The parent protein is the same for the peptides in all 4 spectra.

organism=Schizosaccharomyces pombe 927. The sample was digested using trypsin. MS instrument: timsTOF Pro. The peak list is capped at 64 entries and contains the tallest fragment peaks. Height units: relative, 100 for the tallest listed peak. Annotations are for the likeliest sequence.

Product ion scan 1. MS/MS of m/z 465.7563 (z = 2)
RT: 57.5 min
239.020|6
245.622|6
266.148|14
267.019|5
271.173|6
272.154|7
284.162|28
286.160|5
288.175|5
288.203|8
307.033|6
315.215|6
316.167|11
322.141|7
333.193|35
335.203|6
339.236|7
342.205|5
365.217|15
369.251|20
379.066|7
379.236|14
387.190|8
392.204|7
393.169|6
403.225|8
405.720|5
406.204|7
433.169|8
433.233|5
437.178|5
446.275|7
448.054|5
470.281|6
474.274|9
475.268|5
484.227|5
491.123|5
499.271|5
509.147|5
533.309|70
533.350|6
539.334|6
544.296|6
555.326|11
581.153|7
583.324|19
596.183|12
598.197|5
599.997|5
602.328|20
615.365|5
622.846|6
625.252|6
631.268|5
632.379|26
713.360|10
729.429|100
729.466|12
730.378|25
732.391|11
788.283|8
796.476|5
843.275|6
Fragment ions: 333.193: y2+; 446.275: y3+; 533.309: y4+; 632.379: y5+; 729.429: y6+; 365.217: y6++; 316.167: y2-NH3+; 266.148: int(PVS-H2O); 284.162: int(PVS); 583.324: int(PVSLW)
Candidate peptides:
1) SNPVSLWK, 0.99

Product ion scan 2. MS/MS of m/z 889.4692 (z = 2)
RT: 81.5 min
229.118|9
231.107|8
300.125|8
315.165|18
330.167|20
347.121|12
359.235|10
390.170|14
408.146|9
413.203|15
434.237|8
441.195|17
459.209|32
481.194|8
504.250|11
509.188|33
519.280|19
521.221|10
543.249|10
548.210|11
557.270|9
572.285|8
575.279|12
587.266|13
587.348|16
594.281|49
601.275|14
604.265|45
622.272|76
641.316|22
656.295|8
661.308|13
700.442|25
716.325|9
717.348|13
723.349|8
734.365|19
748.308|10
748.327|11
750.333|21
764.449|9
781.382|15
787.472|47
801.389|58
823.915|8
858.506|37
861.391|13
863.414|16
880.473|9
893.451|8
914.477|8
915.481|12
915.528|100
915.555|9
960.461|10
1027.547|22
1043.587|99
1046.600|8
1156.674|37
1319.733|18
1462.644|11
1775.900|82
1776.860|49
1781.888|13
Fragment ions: 359.235: y3+; 587.348: y5+; 700.442: y6+; 787.472: y7+; 858.506: y8+; 915.528: y9+; 1043.587: y10+; 1156.674: y11+; 1319.733: y12+; 330.167: b3+; 459.209: b4+; 622.272: b5+; 863.414: b7+; 823.915: y15-H2O++; 441.195: b4-H2O+; 604.265: b5-H2O+; 717.348: b6-H2O+; 594.281: a5+; 880.473: prec-H2O++; 229.118: int(EV); 509.188: int(TDEY)
Candidate peptides:
1) ITDEYLQGASIEVLAR, 0.98

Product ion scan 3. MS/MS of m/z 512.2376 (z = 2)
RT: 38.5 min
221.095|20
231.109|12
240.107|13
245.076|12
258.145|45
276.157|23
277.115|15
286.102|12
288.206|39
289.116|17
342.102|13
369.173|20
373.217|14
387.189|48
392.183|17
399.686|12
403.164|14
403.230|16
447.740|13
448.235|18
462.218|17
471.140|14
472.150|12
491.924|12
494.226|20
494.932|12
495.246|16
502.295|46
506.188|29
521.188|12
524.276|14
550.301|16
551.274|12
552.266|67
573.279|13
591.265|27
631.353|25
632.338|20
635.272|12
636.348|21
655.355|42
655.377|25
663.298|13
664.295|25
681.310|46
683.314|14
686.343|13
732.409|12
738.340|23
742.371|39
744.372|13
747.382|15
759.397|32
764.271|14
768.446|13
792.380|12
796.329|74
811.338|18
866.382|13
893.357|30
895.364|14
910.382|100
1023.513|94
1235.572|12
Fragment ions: 276.157: y2+; 552.266: y4+; 681.310: y5+; 796.329: y6+; 910.382: y7+; 258.145: y2-H2O+; 387.189: y3-H2O+; 663.298: y5-H2O+; 893.357: y7-NH3+; 506.188: int(NDEF); 521.188: int(DEFE)
Candidate peptides:
1) INDEFEEK, 0.99

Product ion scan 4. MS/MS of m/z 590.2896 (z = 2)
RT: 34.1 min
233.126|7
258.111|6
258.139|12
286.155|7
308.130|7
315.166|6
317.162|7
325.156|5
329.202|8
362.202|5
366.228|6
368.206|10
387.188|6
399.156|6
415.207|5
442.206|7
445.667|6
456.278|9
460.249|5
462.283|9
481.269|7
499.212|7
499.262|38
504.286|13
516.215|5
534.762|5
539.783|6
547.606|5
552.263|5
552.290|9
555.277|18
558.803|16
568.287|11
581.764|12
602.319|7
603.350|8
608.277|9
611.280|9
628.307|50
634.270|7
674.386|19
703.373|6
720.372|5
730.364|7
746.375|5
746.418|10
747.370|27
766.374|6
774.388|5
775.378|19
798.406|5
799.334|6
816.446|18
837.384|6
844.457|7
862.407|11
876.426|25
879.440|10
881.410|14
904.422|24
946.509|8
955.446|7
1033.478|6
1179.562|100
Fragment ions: 552.263: y4+; 499.262: b4+; 628.307: b5+; 775.378: b6+; 904.422: b7+; 1033.478: b8+; 387.188: y3-H2O+; 366.228: b3-H2O+; 611.280: b5-NH3+; 876.426: a7+; 581.764: prec-NH3++; 1179.562: prec+
Candidate peptides:
1) RINDEFEEK, 0.98

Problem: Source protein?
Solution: Small ribosomal subunit protein mS45 (bot1, O60096).

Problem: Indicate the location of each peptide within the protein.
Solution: ITDEYLQGASIEVLAR (140-155), RINDEFEEK (172-180), INDEFEEK (173-180), SNPVSLWK (217-224).

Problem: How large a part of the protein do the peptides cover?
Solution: 33 of 315 residues (10%).